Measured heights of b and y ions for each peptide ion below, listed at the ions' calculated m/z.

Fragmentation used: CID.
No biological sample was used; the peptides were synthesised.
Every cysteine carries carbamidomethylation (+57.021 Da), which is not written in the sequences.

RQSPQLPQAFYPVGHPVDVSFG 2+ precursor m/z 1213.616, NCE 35
(469.252 10)(b4) (555.783 20)(y11++) (597.310 50)(b5) (707.367 10)(b12++) (710.394 280)(b6) (720.356 280)(y7)
(807.447 20)(b7) (853.942 250)(b15++) (857.415 50)(y8) (858.923 20)(y16++) (902.468 90)(b16++) (914.437 110)(y9)
(915.465 60)(y17++) (935.506 90)(b8) (952.002 260)(b17++) (979.494 20)(y18++) (1006.543 110)(b9) (1009.516 999)(b18++)
(1013.505 40)(y10) (1059.050 659)(b19++) (1071.536 40)(y20++) (1102.566 260)(b20++) (1110.558 519)(y11) (1153.611 390)(b10)
(1176.100 270)(b21++) (1273.621 220)(y12) (1316.675 649)(b11) (1413.727 30)(b12) (1420.690 60)(y13) (1491.727 70)(y14)
(1512.796 250)(b13) (1569.817 130)(b14) (1619.785 20)(y15) (1706.876 749)(b15) (1716.838 210)(y16) (1829.922 30)(y17)

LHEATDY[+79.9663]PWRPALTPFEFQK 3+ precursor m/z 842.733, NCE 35
(251.150 156)(b2) (276.145 31)(y4++) (276.642 31)(b5++) (334.156 21)(b6++) (380.193 187)(b3) (398.205 31)(y6++)
(422.240 83)(y3) (448.729 10)(y7++) (451.230 83)(b4) (455.671 21)(b7++) (504.197 31)(b8++) (505.271 146)(y8++)
(540.790 31)(y9++) (551.282 31)(y4) (552.278 104)(b5) (589.316 21)(y10++) (597.237 10)(b9++) (667.305 281)(b6)
(675.287 406)(b10++) (698.351 73)(y5) (723.814 135)(b11++) (759.332 187)(b12++) (760.406 218)(y12++) (795.404 406)(y6)
(808.933 344)(y13++) (815.874 926)(b13++) (866.398 52)(b14++) (896.451 271)(y7) (910.334 156)(b7) (914.925 83)(b15++)
(930.448 811)(y14++) (987.961 458)(y15++) (1007.387 42)(b8) (1009.535 187)(y8) (1038.485 406)(y16++) (1052.980 312)(b17++)
(1074.004 811)(y17++) (1080.572 229)(y9) (1126.514 135)(b18++) (1138.525 999)(y18++) (1177.625 562)(y10) (1190.544 250)(b19++)
(1193.466 83)(b9) (1207.054 10)(y19++) (1333.726 42)(y11) (1349.567 31)(b10) (1616.858 31)(y13) (1630.741 10)(b13)
(1731.789 10)(b14)

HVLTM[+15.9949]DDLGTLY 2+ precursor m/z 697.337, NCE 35
(295.165 50)(y2) (453.234 20)(y4) (471.223 20)(b8++) (550.258 120)(b10++) (566.318 20)(y5) (598.302 999)(b5)
(606.800 200)(b11++) (828.356 30)(b7) (941.440 60)(b8) (998.461 20)(b9) (1099.509 150)(b10) (1212.593 30)(b11)

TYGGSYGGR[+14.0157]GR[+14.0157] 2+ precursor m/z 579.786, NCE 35
(189.135 76)(y1) (246.156 212)(y2) (265.118 318)(b2) (265.662 76)(y5++) (322.140 121)(b3) (347.193 242)(y6++)
(379.161 45)(b4) (390.709 106)(y7++) (416.273 76)(y3) (419.220 469)(y8++) (447.731 999)(y9++) (457.212 106)(b9++)
(466.193 76)(b5) (473.294 76)(y4) (485.723 45)(b10++) (529.262 439)(y10++) (530.316 182)(y5) (629.257 45)(b6)
(686.278 30)(b7) (693.379 106)(y6) (780.411 45)(y7) (837.433 61)(y8) (894.454 212)(y9) (913.416 166)(b9)
(970.438 197)(b10)

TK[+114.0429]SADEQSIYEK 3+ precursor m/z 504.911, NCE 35
(147.113 20)(y1) (276.155 70)(y2) (276.655 30)(y4++) (309.148 100)(b5++) (320.171 80)(y5++) (344.193 210)(b2)
(373.669 400)(b6++) (384.200 210)(y6++) (431.225 70)(b3) (437.699 849)(b7++) (439.219 599)(y3) (448.722 80)(y7++)
(481.215 250)(b8++) (537.757 130)(b9++) (541.754 10)(y9++) (552.303 370)(y4) (585.270 200)(y10++) (617.289 250)(b5)
(619.288 70)(b10++) (639.335 999)(y5) (683.810 140)(b11++) (706.339 10)(y11++) (746.332 190)(b6) (767.393 160)(y6)
(874.390 30)(b7) (961.422 10)(b8)

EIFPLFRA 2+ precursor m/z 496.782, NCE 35
(243.134 140)(b2) (246.156 549)(y2) (302.184 769)(y5++) (375.719 380)(y6++) (390.202 160)(b3) (393.224 220)(y3)
(452.258 110)(b7++) (506.309 90)(y4) (603.361 999)(y5) (747.408 20)(b6) (750.430 330)(y6)

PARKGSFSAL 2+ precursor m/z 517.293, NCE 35
(169.097 10)(b2) (203.139 20)(y2) (290.171 10)(y3) (299.177 10)(b6++) (325.198 30)(b3) (372.711 100)(b7++)
(416.227 340)(b8++) (433.248 70)(y8++) (437.239 170)(y4) (451.746 999)(b9++) (453.293 60)(b4) (468.767 20)(y9++)
(510.315 20)(b5) (581.293 20)(y6) (597.347 40)(b6) (709.388 30)(y7) (744.415 120)(b7) (831.447 30)(b8)
(865.489 20)(y8) (902.484 30)(b9) (936.526 10)(y9)

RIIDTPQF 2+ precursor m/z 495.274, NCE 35
(166.086 320)(y1) (270.192 30)(b2) (294.145 40)(y2) (348.706 110)(b6++) (383.277 140)(b3) (391.198 569)(y3)
(412.735 480)(b7++) (599.351 999)(b5) (607.272 70)(y5) (696.404 50)(b6) (720.356 20)(y6) (824.462 929)(b7)

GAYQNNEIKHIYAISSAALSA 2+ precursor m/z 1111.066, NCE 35
(534.231 10)(b5) (606.309 40)(y7) (719.393 20)(y8) (751.873 60)(b13++) (777.316 50)(b7) (787.433 10)(y15++)
(790.430 20)(y9) (808.415 130)(b14++) (844.454 30)(y16++) (851.931 80)(b15++) (890.400 40)(b8) (895.447 60)(b16++)
(901.476 40)(y17++) (930.966 220)(b17++) (953.494 50)(y10) (965.505 30)(y18++) (966.484 809)(b18++) (1018.495 20)(b9)
(1023.026 999)(b19++) (1047.037 30)(y19++) (1066.578 639)(y11) (1082.555 20)(y20++) (1155.554 50)(b10) (1203.637 30)(y12)
(1268.638 150)(b11) (1331.732 30)(y13) (1431.702 120)(b12) (1444.816 20)(y14) (1502.739 90)(b13) (1573.858 10)(y15)
(1615.823 280)(b14) (1702.855 40)(b15)

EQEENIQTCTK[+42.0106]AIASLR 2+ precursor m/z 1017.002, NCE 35
(288.203 10)(y2) (375.235 230)(y3) (387.151 30)(b3) (446.272 629)(y4) (516.194 20)(b4) (559.356 290)(y5)
(630.237 420)(b5) (743.321 190)(b6) (759.409 10)(y13++) (800.499 160)(y7) (823.930 30)(y14++) (871.379 100)(b7)
(888.451 100)(y15++) (901.547 190)(y8) (952.481 90)(y16++) (972.427 60)(b8) (1061.577 420)(y9) (1132.458 30)(b9)
(1162.625 719)(y10) (1233.505 20)(b10) (1290.683 999)(y11) (1403.767 280)(y12) (1474.648 110)(b12) (1517.810 130)(y13)
(1587.732 260)(b13) (1646.853 50)(y14) (1658.769 150)(b14) (1745.801 40)(b15) (1775.896 20)(y15) (1858.885 40)(b16)

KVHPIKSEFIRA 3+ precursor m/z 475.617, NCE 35
(183.118 120)(b3++) (228.171 70)(b2) (246.156 40)(y2) (253.658 20)(y4++) (288.187 30)(b5++) (352.234 110)(b6++)
(359.240 120)(y3) (361.695 80)(y6++) (365.230 250)(b3) (395.750 80)(b7++) (425.743 390)(y7++) (460.272 230)(b8++)
(462.282 30)(b4) (482.285 10)(y8++) (506.309 420)(y4) (530.811 999)(y9++) (533.806 40)(b9++) (575.366 250)(b5)
(590.348 739)(b10++) (599.341 719)(y10++) (635.351 200)(y5) (648.875 769)(y11++) (668.398 849)(b11++) (703.461 170)(b6)
(722.383 490)(y6) (850.478 150)(y7) (963.562 60)(y8) (1060.615 130)(y9)

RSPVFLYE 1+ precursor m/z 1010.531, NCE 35
(311.124 40)(y2) (440.262 80)(b4) (571.276 20)(y4) (587.330 60)(b5) (700.414 140)(b6) (767.397 140)(y6)
(854.429 80)(y7) (863.477 999)(b7)